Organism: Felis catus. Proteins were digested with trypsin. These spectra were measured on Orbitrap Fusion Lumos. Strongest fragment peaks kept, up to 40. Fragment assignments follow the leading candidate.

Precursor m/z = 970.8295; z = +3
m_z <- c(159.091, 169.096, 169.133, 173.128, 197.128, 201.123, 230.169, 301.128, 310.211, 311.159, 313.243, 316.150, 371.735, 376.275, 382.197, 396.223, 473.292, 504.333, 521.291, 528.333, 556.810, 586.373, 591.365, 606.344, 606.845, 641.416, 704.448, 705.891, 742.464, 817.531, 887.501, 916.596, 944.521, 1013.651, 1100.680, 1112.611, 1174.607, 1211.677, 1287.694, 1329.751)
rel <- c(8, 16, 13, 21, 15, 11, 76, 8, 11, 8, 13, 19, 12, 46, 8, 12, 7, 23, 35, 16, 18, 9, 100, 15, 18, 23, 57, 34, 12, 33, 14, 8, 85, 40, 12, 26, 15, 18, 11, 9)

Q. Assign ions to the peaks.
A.
591.365: y3+
944.521: y15++
230.169: tag ion
704.448: y4+
376.275: y1+
1013.651: y7+
817.531: y5+
504.333: y2+
173.128: a2+
316.150: b3+
197.128: internal PV
169.133: internal PV-CO
1100.680: y8+
201.123: b2+
310.211: internal PVL
1329.751: y10+
301.128: internal NW
159.091: imm(W)
916.596: y6+

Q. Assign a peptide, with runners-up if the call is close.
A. TVDMTDFVNWATSLNDSPVLISQK[+229.1629]
Reliability: 0.99

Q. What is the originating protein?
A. Complement component C9 (C9, A0ABI8A5A3), residues 454 to 477.

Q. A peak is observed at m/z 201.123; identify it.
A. That peak, m/z 201.123, is b2+: the first 2 residues (TV), charge 1+.

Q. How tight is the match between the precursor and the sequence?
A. The mass error is -0.6 ppm, as the calculated m/z is 970.8301.

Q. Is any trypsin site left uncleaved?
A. No.